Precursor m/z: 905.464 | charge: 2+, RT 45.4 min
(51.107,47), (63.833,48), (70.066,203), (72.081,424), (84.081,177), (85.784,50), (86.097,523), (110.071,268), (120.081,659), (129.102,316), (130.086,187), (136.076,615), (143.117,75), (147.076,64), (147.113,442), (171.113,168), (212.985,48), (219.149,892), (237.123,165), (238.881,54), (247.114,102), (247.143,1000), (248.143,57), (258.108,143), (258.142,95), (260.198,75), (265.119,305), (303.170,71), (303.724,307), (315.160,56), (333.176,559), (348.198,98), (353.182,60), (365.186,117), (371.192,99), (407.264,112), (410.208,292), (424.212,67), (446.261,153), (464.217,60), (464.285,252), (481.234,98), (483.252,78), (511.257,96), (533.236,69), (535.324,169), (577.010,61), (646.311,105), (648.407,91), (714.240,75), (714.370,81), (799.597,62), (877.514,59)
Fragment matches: y1 +K 147.11; y3 +GE 333.18; y4 +I 446.26; b2 +FV 247.14; b3 +Y 410.21; b4 +T 511.26; y1-H2O 129.10; y1-NH3 130.09; y2-H2O 258.14; a2 219.15; int. IG-CO 143.12; int. IG 171.11; int. YT-CO 237.12; int. YT 265.12; P immonium 70.07; V immonium 72.08; K-NH3 immonium 84.08; L/I immonium 86.10; H immonium 110.07; F immonium 120.08; Y immonium 136.08
ID: FVYTPLHGTGQYIGEK, probability 90%
Mods: none
Chemical formula: C85H124N20O24
Calculated mass: 1808.9097 Da
Explained intensity: 72%
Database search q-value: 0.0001
Neutral mass: 1808.913 Da
Order not fixed by the main ion series: F1-V2, P5-Y12, G14-E15

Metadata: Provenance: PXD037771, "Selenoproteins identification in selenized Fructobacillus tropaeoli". Sample: Fructobacillus tropaeoli. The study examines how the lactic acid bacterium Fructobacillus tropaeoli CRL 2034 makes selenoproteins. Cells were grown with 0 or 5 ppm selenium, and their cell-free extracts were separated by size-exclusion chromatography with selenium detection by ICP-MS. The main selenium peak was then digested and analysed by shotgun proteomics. Conditions of this sample: strain: CRL 2034; material: cell-free extract; medium: MRSf; time: 24 h growth; extract: size-exclusion chromatography selenium peak fraction, trypsin digest. The proteins had been digested by trypsin. Spectra were acquired by HCD fragmentation; the instrument was Q Exactive HF.